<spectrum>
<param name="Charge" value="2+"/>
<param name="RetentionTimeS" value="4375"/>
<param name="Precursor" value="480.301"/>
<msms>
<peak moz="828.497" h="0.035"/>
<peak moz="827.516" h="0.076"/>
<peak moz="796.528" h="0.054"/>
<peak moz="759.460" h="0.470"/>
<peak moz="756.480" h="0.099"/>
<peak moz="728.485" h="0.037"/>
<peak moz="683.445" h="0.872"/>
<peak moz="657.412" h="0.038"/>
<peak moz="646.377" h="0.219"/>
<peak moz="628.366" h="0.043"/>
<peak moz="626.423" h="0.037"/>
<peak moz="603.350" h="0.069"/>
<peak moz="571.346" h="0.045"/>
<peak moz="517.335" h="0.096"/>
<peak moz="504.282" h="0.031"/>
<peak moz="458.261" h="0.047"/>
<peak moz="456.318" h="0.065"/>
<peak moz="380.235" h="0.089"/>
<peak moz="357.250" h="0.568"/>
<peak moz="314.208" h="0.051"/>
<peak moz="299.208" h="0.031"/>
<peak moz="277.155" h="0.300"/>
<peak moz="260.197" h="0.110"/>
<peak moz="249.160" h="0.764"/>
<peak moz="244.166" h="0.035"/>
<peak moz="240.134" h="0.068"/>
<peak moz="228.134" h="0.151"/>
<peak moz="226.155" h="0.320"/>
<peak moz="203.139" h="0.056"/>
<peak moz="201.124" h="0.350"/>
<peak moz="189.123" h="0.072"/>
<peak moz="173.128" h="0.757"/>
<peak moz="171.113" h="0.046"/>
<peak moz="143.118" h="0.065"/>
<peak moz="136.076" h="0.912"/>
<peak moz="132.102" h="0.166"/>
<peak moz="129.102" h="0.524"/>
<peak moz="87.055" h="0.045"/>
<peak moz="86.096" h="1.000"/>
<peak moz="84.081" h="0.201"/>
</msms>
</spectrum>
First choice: YIGGLVPKL
ID confidence: 99%
Alternatives: nothing close
Modifications: none
Formula: C47H78N10O11
Monoisotopic mass: 958.5852 Da
Explained intensity: 64%
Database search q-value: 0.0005
Matched peaks: 84.081 is K-NH3 immonium; 86.096 is L/I immonium; 132.102 is y1; 136.076 is Y immonium; 143.118 is internal IG-CO; 171.113 is internal IG; 226.155 is internal PK; 228.134 is internal IGG; 249.160 is a2; 260.197 is y2; 277.155 is b2; 357.250 is y3; 456.318 is y4; 504.282 is b5; 603.350 is b6; 626.423 is y6; 683.445 is y7; 796.528 is y8; 828.497 is b8
Apparently also in the isolation window: SLLEKSLGL [z=2] - 189.123 is y2; 201.124 is b2; 314.208 is b3; 517.335 is y5; 571.346 is b5; 646.377 is y6; 759.460 is y7

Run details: organism=Homo sapiens. Recorded for this sample: run type: fraction series; strain: SK-N-MC expressing HLA-A*02:01; material: cells; health: Ewing sarcoma; treatment: interferon gamma; dose: 100 IU/mL; time: 24 h; extract: HLA class I peptides (bb7.2 immunoprecipitation); fraction: 6. Peptides analyzed as is, no protease digest. Acquisition: HCD on Orbitrap Fusion.